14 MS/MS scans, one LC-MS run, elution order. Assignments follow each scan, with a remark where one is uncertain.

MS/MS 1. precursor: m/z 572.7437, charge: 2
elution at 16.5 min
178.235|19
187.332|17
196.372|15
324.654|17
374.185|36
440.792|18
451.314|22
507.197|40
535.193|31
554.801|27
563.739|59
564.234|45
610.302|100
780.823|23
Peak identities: [(610.302, "y5"), (374.185, "y6++"), (535.193, "b5"), (507.197, "a5"), (563.739, "precursor-H2O++"), (564.234, "precursor-NH3++")]
Shortlist: {"(pyro)-QGNDHGSQYR": 0.35, "something unlisted": 0.65}

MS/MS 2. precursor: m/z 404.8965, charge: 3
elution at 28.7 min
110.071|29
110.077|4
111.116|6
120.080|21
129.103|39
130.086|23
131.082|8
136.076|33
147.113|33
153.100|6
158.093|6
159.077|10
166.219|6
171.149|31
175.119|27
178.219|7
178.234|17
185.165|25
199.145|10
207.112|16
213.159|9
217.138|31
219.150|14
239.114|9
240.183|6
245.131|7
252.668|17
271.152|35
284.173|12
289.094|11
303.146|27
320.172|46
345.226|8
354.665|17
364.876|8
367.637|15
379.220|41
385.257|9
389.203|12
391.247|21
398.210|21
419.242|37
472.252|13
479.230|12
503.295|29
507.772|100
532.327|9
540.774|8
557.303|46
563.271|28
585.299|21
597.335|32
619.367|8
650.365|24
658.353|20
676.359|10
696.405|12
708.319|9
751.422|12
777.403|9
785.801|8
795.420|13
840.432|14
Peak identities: [(175.119, "y1"), (385.257, "y3"), (379.220, "y6++"), (472.252, "y8++"), (507.772, "y9++"), (557.303, "y10++"), (199.145, "b2"), (158.093, "y1-NH3"), (171.149, "a2")]
Shortlist: {"VVAADSREPLR": 0.95}
Stretches of unproven order: A4-D5, S6-E8, P9-L10

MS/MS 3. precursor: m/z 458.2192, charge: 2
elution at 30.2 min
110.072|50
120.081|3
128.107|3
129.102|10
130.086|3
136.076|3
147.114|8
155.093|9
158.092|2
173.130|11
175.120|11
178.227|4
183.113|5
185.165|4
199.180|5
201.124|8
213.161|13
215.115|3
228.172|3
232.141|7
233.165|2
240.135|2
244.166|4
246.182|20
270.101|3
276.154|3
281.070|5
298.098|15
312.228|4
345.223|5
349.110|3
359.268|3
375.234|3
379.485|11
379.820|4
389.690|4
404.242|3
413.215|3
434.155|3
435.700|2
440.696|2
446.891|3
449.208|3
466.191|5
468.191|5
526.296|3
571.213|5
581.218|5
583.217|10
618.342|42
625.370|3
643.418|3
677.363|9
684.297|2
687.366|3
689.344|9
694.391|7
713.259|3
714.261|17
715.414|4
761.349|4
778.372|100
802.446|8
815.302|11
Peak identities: no assignments
Shortlist: none found

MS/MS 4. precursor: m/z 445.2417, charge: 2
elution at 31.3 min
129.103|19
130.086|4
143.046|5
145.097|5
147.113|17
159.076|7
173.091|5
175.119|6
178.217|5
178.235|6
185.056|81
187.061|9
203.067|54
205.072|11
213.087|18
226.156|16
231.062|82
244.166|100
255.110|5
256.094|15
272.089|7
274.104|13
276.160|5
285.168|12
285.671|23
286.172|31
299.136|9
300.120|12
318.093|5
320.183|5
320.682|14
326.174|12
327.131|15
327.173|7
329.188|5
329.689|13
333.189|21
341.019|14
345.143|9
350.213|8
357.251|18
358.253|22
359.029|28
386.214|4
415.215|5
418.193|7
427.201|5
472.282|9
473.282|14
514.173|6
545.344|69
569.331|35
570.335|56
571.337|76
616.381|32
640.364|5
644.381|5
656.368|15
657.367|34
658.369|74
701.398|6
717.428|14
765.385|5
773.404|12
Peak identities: [(175.119, "y1"), (333.189, "y3"), (545.344, "y5"), (616.381, "y6"), (717.428, "y7"), (274.104, "b3"), (345.143, "b4"), (350.213, "y7-H2O++"), (256.094, "b3-H2O"), (327.131, "b4-H2O")]
Shortlist: {"GDTAVLSAR": 0.85, "something unlisted": 0.15}
Stretches of unproven order: G1-D2, V5-L6, S7-A8
Further peaks fit a co-eluting peptide: DDSPDLPK (2+, m/z 443.71): y1 147.113, b2 231.062, y2 244.166, b3 318.093, y3 357.251, y4 472.282, y5 569.331, y6 656.368

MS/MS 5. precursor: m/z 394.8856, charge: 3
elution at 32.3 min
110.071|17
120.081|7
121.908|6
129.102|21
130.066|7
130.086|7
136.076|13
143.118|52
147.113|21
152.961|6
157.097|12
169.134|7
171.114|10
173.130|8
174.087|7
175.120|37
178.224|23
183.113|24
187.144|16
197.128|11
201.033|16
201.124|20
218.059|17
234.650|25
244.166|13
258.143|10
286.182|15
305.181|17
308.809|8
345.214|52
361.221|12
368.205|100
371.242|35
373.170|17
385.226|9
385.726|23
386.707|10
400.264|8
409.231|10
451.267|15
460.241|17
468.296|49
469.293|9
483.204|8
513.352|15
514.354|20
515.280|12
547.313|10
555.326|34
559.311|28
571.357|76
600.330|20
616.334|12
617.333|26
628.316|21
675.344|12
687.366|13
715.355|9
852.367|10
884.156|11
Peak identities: [(175.120, "y1"), (371.242, "y3"), (468.296, "y4"), (234.650, "y4++"), (555.326, "y5"), (368.205, "b4"), (628.316, "b6"), (715.355, "b7"), (451.267, "y4-NH3"), (600.330, "a6"), (136.076, "Y immonium")]
Shortlist: {"RGPGPYSPPVR": 0.90}
Stretches of unproven order: R1-G4, P5-Y6, P9-V10

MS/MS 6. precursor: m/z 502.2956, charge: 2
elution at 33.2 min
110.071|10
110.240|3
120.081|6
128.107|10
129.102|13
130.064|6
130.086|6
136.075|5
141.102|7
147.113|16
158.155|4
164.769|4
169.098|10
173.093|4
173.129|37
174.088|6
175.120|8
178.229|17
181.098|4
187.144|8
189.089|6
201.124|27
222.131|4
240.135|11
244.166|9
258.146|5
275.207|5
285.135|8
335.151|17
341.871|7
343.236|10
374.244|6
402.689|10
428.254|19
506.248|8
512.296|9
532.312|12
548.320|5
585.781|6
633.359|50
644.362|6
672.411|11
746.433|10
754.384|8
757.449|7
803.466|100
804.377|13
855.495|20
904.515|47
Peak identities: [(147.113, "y1"), (532.312, "y5"), (633.359, "y6"), (803.466, "y8"), (904.515, "y9"), (201.124, "b2"), (258.146, "b3"), (129.102, "y1-H2O"), (130.086, "y1-NH3"), (240.135, "b3-H2O"), (173.129, "a2")]
Shortlist: {"VTGITTQGVK": 0.95}
Stretches of unproven order: T6-V9

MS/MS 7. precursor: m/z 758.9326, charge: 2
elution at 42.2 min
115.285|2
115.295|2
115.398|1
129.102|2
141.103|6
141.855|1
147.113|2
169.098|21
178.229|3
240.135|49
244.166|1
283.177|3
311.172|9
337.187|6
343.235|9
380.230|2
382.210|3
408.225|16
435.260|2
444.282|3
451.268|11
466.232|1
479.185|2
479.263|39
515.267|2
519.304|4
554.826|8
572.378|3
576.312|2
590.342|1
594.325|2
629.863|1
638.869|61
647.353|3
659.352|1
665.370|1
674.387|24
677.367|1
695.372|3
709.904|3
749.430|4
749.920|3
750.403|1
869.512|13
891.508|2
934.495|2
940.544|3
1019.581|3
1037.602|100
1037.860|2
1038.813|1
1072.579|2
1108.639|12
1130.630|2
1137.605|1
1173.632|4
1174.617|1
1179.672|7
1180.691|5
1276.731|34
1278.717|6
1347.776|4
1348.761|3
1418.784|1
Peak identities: [(147.113, "y1"), (244.166, "y2"), (311.172, "b4"), (382.210, "b5"), (479.263, "b6"), (129.102, "y1-H2O"), (677.367, "b13-NH3++"), (283.177, "a4"), (451.268, "a6"), (749.920, "precursor-H2O++")]
Shortlist: {"AAAPAPC(cam)RPRPKPK": 0.45, "something unlisted": 0.55}

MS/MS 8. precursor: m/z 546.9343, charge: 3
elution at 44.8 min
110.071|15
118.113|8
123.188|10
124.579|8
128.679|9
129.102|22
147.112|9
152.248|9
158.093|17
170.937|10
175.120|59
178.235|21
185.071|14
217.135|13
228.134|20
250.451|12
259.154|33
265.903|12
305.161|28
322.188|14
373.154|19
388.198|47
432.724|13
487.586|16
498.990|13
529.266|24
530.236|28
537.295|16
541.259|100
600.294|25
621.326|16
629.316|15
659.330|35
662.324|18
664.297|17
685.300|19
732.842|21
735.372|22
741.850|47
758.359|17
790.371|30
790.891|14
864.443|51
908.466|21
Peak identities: [(175.120, "y1"), (259.154, "y3++"), (388.198, "y5++"), (685.300, "y10++"), (741.850, "y11++"), (217.135, "b3++"), (621.326, "b5"), (735.372, "b6"), (732.842, "b11++"), (158.093, "y1-NH3"), (629.316, "y4-NH3"), (758.359, "y5-NH3"), (541.259, "precursor-NH3+++")]
Shortlist: {"RLYGMNEEEWRR": 0.95}
Stretches of unproven order: G4-M5, W10-R11

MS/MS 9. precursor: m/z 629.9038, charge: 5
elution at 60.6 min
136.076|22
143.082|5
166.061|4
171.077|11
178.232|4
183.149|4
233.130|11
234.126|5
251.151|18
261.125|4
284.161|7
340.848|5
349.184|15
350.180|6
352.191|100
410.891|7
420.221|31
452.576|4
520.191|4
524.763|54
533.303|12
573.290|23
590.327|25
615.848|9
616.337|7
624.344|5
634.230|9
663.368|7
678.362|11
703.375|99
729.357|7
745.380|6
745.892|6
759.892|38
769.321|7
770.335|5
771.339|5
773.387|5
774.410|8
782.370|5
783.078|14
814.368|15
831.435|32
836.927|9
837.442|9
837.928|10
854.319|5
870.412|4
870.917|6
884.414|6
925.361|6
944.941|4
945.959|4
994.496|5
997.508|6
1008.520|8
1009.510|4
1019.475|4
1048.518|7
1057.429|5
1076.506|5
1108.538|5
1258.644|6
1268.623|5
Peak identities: [(349.184, "y3"), (420.221, "y4"), (533.303, "y5"), (590.327, "y6"), (703.375, "y7"), (352.191, "y7++"), (774.410, "y8"), (831.435, "y9"), (994.496, "y10"), (1108.538, "y11"), (814.368, "y16++"), (251.151, "b2"), (1048.518, "b8"), (524.763, "b8++"), (350.180, "b8+++"), (573.290, "b9++"), (1258.644, "b10"), (678.362, "b11++"), (452.576, "b11+++"), (759.892, "b12++"), (836.927, "b14++"), (945.959, "b16++"), (1019.475, "b17++"), (1076.506, "b18++"), (782.370, "y16-CH4SO++"), (143.082, "int. P(ox)G-CO"), (171.077, "int. P(ox)G"), (233.130, "int. PY-CO"), (261.125, "int. PY"), (284.161, "int. P(ox)GL"), (520.191, "int. PGMSM(ox)"), (136.076, "Y immonium")]
Shortlist: {"IHKPHFC(cam)QPLPYPGMSM(ox)NYGAP(ox)GLASSR": 0.85, "IHKPHFC(cam)QPLPYPGM(ox)SMNYGAP(ox)GLASSR": 0.15}
The peaks do not settle the modification site.
Stretches of unproven order: I1-H2, K3-Q8, P13-G14, M15-S16, S26-R28

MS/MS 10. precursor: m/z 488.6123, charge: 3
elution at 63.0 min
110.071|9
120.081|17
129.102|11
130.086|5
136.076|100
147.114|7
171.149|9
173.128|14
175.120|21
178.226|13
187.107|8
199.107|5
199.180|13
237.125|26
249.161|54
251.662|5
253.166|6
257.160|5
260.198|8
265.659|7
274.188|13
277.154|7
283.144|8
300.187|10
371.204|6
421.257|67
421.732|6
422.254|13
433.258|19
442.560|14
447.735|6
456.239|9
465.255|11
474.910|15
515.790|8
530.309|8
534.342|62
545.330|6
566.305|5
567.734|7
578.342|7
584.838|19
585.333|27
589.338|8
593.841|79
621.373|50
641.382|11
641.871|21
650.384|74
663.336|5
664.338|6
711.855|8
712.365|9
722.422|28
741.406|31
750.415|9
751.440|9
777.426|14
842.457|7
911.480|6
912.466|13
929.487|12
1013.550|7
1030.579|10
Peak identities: [(175.120, "y1"), (274.188, "y2"), (421.257, "y3"), (534.342, "y4"), (621.373, "y5"), (722.422, "y6"), (1030.579, "y9"), (515.790, "y9++"), (593.841, "y10++"), (650.384, "y11++"), (277.154, "b2"), (433.258, "b3"), (530.309, "b4"), (265.659, "b4++"), (741.406, "b6"), (371.204, "b6++"), (842.457, "b7"), (421.732, "b7++"), (929.487, "b8"), (257.160, "y2-NH3"), (1013.550, "y9-NH3"), (584.838, "y10-H2O++"), (585.333, "y10-NH3++"), (641.382, "y11-H2O++"), (641.871, "y11-NH3++"), (911.480, "b8-H2O"), (912.466, "b8-NH3"), (456.239, "b8-H2O++"), (249.161, "a2"), (120.081, "F immonium"), (136.076, "Y immonium")]
Shortlist: {"YLRPPNTSLFVR as its M+1 isotope": 0.90}
Stretches of unproven order: P5-N6

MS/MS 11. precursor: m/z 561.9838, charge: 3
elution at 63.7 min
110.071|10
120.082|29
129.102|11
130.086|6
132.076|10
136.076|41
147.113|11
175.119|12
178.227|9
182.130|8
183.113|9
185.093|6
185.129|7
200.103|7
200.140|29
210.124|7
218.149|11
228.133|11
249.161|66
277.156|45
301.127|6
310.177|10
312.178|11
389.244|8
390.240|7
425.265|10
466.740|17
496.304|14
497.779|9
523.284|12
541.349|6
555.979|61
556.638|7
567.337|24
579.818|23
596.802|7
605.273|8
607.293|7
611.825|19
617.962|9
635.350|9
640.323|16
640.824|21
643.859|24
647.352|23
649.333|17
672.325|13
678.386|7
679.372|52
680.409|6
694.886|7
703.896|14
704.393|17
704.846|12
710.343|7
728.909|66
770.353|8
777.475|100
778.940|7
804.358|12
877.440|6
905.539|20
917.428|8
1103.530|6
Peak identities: [(175.119, "y1"), (466.740, "y7++"), (523.284, "y8++"), (579.818, "y9++"), (643.859, "y10++"), (679.372, "y11++"), (728.909, "y12++"), (228.133, "b2"), (635.350, "y10-NH3++"), (210.124, "b2-H2O"), (310.177, "b3-NH3"), (200.140, "a2"), (555.979, "precursor-H2O+++"), (120.082, "F immonium")]
Shortlist: {"QVVAQILPFRDQNR": 0.98}
Stretches of unproven order: Q1-V2, P8-N13

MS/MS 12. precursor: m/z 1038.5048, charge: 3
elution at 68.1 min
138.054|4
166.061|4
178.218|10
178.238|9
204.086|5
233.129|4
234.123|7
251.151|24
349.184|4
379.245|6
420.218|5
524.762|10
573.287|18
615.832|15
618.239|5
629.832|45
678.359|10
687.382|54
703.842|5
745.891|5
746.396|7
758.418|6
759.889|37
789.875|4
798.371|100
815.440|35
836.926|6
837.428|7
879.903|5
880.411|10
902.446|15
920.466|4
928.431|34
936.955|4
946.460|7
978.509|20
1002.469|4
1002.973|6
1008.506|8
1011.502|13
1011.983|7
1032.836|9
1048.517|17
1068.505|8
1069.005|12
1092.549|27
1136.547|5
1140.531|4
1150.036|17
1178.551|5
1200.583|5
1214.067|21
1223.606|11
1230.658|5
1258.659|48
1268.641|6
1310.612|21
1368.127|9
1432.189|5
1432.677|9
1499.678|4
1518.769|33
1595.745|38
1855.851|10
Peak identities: [(349.184, "y3"), (420.218, "y4"), (687.382, "y7"), (758.418, "y8"), (815.440, "y9"), (978.509, "y10"), (1092.549, "y11"), (1310.612, "y13"), (1595.745, "y16"), (798.371, "y16++"), (879.903, "y17++"), (1855.851, "y18"), (928.431, "y18++"), (1368.127, "y25++"), (1432.189, "y26++"), (251.151, "b2"), (379.245, "b3"), (920.466, "b7"), (1048.517, "b8"), (524.762, "b8++"), (573.287, "b9++"), (1258.659, "b10"), (629.832, "b10++"), (678.359, "b11++"), (1518.769, "b12"), (759.889, "b12++"), (836.926, "b14++"), (902.446, "b15++"), (1068.505, "b18++"), (1150.036, "b19++"), (1178.551, "b20++"), (1214.067, "b21++"), (936.955, "b16-H2O++"), (1002.469, "b17-H2O++"), (1002.973, "b17-NH3++"), (1230.658, "a10"), (1032.836, "precursor-NH3+++"), (618.239, "int. PGMSMN"), (837.428, "b14++ isotope"), (1069.005, "b18++ isotope")]
Shortlist: {"IHKPHFC(cam)QPLPYPGMSMNYGAPGLASSR": 0.99}
Stretches of unproven order: I1-H2, P4-C7, P13-G14, S16-M17, P22-L24, S26-R28

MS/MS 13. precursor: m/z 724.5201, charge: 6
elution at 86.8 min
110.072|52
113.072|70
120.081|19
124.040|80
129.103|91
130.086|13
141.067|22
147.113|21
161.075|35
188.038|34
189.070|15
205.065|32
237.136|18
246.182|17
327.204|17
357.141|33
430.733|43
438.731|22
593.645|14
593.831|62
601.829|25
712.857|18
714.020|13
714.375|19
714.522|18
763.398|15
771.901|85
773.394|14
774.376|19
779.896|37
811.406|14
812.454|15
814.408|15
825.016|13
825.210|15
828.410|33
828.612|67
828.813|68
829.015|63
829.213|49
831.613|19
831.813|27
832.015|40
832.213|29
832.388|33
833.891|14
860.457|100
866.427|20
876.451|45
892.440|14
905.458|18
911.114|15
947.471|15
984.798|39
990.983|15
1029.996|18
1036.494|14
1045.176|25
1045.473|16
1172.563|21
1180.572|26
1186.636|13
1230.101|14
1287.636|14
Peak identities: [(147.113, "y1"), (246.182, "y2"), (763.398, "y7"), (860.457, "y8"), (430.733, "y8++"), (593.831, "y11++"), (771.901, "y15++"), (593.645, "y17+++"), (947.471, "y18++"), (990.983, "y19++"), (205.065, "b2"), (129.103, "y1-H2O"), (130.086, "y1-NH3"), (141.067, "b2-CH4SO"), (1172.563, "b21-H2O++"), (327.204, "int. PTK"), (357.141, "int. PGSD"), (110.072, "H immonium"), (120.081, "F immonium")]
Shortlist: {"GM(ox)SAQTHGLLGQFFHPFDFQVSDVHPGSDPTKPDATMVVK": 0.90}
Stretches of unproven order: G1-M2, S3-V21, V24-H25, P26-D29, P30-K32, D34-V38

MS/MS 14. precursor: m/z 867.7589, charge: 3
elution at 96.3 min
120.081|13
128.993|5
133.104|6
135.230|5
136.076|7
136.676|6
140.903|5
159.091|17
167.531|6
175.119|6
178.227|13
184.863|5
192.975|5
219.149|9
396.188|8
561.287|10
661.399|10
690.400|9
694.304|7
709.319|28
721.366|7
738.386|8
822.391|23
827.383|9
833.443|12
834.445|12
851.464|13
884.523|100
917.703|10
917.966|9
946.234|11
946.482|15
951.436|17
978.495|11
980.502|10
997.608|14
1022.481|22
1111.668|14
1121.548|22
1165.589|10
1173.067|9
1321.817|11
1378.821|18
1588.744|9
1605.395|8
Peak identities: [(175.119, "y1"), (709.319, "y5"), (822.391, "y6"), (951.436, "y7"), (1022.481, "y8"), (1121.548, "y9"), (1165.589, "b11"), (219.149, "a2"), (120.081, "F immonium"), (136.076, "Y immonium"), (159.091, "W immonium")]
Shortlist: {"FVELGLSNYAAWEVAEIC(cam)TLC(cam)R": 0.90}
Stretches of unproven order: F1-A11, W12-E13, C18-C21

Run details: Peptides were generated by digestion with trypsin. Data were collected with HCD fragmentation on Orbitrap Fusion Lumos.